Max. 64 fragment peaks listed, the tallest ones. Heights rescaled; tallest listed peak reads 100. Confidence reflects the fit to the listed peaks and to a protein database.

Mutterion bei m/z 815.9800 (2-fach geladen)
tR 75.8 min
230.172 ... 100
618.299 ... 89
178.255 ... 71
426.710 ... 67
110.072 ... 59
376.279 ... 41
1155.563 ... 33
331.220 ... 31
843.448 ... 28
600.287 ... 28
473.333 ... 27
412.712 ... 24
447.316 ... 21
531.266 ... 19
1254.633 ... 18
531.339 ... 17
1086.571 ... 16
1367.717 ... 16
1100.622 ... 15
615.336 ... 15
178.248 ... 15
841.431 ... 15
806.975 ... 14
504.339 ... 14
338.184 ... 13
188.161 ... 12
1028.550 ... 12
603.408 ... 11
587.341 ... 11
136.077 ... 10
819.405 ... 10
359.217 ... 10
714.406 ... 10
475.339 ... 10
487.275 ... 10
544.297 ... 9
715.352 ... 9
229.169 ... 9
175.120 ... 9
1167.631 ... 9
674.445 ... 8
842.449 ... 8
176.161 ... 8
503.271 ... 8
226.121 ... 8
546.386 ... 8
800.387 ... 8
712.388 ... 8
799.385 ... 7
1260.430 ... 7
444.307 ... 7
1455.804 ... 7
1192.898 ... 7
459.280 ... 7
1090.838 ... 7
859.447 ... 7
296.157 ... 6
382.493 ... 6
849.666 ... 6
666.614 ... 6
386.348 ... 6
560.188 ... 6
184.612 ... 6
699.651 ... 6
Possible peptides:
1) [TMT6plex]-TLSPEAEAVGAK[TMT6plex] (high)
PTMs: a TMT 6/10/11-plex tag on the N-terminus and a TMT 6/10/11-plex tag on K12
Molecular formula: C66[13C]8H125N15[15N]2O23
Mass error: +6.8 ppm
Matched intensity: 26%
Taxon: Desulfitobacterium hafniense
Neutral mass: 1629.945 Da
Order not fixed by the main ion series: P4-E7
Peak labels:
ion	m/z
y1	376.279
y2	447.316
y3	504.339
y4	603.408
y5	674.445
y9	1100.622
b1	331.220
b2	444.307
b3	531.339
b8	1028.550
precursor-H2O^2+	806.975
whole tag	230.172

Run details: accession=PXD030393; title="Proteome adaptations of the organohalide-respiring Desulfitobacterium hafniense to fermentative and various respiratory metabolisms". The sample originates from Desulfitobacterium hafniense DCB-2. Conditions of this sample: strain: DCB-2; material: cells; extract: OFF-Gel peptide fraction; fraction: 02. The proteins underwent trypsin digestion. Instrument used: Orbitrap Fusion Lumos. Fragmentation used: HCD.